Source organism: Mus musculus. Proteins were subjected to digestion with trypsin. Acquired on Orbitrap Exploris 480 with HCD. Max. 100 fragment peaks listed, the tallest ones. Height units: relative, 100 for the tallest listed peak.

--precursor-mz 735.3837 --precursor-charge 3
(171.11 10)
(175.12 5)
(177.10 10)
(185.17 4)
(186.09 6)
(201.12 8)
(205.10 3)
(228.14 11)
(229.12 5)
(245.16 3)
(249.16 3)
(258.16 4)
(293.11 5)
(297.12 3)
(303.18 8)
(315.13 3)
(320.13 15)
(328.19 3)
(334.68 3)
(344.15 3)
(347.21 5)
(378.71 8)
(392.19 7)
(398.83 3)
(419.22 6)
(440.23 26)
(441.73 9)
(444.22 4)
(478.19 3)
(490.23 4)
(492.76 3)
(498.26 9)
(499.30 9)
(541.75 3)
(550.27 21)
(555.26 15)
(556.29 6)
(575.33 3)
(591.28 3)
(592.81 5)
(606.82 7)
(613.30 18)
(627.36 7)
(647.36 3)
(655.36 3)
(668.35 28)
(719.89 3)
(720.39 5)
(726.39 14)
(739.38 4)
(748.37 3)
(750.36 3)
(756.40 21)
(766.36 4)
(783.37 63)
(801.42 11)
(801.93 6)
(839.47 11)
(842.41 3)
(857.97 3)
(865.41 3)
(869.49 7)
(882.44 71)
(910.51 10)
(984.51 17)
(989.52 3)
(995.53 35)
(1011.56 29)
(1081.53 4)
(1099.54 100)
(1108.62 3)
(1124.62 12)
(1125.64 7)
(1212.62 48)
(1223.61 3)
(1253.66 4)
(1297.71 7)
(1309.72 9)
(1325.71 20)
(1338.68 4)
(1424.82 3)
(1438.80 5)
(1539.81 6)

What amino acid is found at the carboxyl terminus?
Lysine, i.e. K.

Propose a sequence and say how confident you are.
GLGFDIYEGQITALLGHSGAGK
ID confidence: 99%

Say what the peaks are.
y11	1011.56
y7	613.30
y8	726.39
y16++	801.42
y9	839.47
b3	228.14
y10	910.51
b2	171.11
y14	1309.72
y6	556.29
y5	419.22
y15++ isotope	720.39
b5	490.23
y14++	655.36
y15++	719.89
y17++	857.97
b7-H2O	748.37

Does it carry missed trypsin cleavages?
Zero missed sites.

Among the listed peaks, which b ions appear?
b2, b3 and b5.